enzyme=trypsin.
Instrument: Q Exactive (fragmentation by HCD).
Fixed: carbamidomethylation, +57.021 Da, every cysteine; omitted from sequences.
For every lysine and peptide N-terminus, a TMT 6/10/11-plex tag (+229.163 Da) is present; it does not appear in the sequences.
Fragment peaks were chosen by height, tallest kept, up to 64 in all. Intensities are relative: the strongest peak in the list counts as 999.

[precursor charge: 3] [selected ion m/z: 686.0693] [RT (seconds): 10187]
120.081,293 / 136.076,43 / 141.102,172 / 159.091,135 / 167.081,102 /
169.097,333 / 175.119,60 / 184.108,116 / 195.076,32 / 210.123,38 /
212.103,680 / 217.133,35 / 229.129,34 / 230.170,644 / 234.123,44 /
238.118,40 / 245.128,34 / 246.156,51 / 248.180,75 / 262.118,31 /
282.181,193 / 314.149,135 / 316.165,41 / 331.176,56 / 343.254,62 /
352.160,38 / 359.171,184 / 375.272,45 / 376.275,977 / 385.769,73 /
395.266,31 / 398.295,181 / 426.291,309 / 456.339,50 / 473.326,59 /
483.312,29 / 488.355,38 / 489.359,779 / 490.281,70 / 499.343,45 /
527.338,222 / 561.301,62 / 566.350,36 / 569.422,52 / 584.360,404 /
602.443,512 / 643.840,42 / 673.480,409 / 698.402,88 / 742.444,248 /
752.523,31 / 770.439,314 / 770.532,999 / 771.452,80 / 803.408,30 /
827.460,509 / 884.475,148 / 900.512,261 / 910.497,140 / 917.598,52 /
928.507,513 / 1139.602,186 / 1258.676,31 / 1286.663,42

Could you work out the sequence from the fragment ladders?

Neutral mass 2055.186 Da (precursor m/z 686.0693, 3+).

Reading the y ions from the C-terminus, with water plus a proton (19.018) as the start:
y1 376.275: +357.257 = K(+229.16)
y2 489.359: +113.084 = L/I
y3 602.443: +113.084 = L/I
y4 673.480: +71.037 = A
y5 770.532: +97.052 = P
y6 917.598: +147.066 = F
Delta mass, final y ion to intact peptide (MH+): 1138.60 = a gap of unknown composition

For the b series, read from the N-terminus and start from a proton (1.007):
b2 426.291: +425.284 = a gap (could be P + V, after taking off the terminal +229.16, in either order)
b3 527.338: +101.047 = T
b4 584.360: +57.022 = G
b5 770.439: +186.079 = W
b6 827.460: +57.021 = G
b7 928.507: +101.047 = T
b9 1139.602: +211.095 = a gap (could be N + P, in either order)
b10 1286.663: +147.061 = F

Partial sequence: [gap 425.284]TGWGT[gap 211.095]FPALLK. Mass does not tell L from I, so L stands for either.

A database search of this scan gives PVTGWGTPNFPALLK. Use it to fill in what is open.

[TMT6plex]-PV accounts for the 425.284 gap (calc. 425.284).
PN accounts for the 211.095 gap (calc. 211.096).
Total: 2055.192 Da calculated, 2055.186 Da from the precursor.

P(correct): 0.99
Peak annotations:
* 770.532 = y(5)
* 376.275 = y(1)
* 489.359 = y(2)
* 212.103 = int(PN)
* 230.170 = tag ion
* 928.507 = b(7)
* 602.443 = y(3)
* 827.460 = b(6)
* 673.480 = y(4)
* 584.360 = b(4)
* 169.097 = int(PA)
* 770.439 = b(5)
* 426.291 = b(2)
* 120.081 = Imm-F
* 900.512 = a(7)
* 742.444 = a(5)
* 527.338 = b(3)
* 282.181 = int(PAL)
* 1139.602 = b(9)
* 359.171 = int(PNF)
* 398.295 = a(2)
* 141.102 = int(PA-CO)
* 910.497 = b(7)-H2O
* 159.091 = Imm-W
* 184.108 = int(PN-CO)
* 385.769 = y(5) 2+
* 917.598 = y(6)
* 499.343 = a(3)
* 234.123 = int(NF-CO)
* 1286.663 = b(10)
* 316.165 = int(FPA)
* 566.350 = b(4)-H2O
* 217.133 = int(FP-CO)
* 245.128 = int(FP)
* 262.118 = int(NF)
* 1258.676 = a(10)
* 395.266 = int(PALL)